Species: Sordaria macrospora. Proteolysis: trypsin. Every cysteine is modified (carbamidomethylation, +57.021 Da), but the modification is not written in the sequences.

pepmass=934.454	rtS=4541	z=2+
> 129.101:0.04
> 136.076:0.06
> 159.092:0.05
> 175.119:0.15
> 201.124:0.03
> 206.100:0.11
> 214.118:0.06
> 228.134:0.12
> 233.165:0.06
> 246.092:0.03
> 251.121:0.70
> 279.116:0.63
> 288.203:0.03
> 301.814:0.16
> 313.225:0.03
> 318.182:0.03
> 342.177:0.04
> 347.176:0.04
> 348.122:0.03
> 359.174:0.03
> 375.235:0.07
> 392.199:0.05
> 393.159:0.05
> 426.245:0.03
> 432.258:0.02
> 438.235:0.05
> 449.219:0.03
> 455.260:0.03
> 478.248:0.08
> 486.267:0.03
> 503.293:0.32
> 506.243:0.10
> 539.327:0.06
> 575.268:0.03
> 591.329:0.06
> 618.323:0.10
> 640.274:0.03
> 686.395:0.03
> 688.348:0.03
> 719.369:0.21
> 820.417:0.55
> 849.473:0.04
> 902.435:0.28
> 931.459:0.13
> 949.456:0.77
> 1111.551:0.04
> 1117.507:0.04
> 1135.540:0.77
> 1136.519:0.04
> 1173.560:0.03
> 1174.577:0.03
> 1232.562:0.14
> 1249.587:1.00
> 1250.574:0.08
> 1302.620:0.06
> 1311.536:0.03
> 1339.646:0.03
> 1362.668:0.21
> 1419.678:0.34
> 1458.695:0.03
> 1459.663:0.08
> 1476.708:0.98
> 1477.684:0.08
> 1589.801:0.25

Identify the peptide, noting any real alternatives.
MFIGGLNWETTDQSLR, almost certain, 99%

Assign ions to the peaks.
159.092	Imm-W
175.119	y1
201.124	int. SL
228.134	int. LN
251.121	a2
279.116	b2
288.203	y2
318.182	int. FIG
342.177	int. GGLN
375.235	y3
392.199	b3
449.219	b4
478.248	a5
486.267	y4-NH3
503.293	y4
506.243	b5
618.323	y5
719.369	y6
820.417	y7
902.435	b8-NH3
931.459	y8-H2O
949.456	y8
1135.540	y9
1232.562	b11-H2O
1249.587	y10
1250.574	b11
1362.668	y11
1419.678	y12
1458.695	y13-H2O
1459.663	y13-NH3
1476.708	y13
1589.801	y14

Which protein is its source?
RRM domain-containing protein (SMACR_07818, A0A8S8ZTG4), residues 1 to 16.

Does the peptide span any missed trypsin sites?
None.

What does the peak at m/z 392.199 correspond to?
It is b3 at m/z 392.199: the first 3 residues (MFI), charge 1+.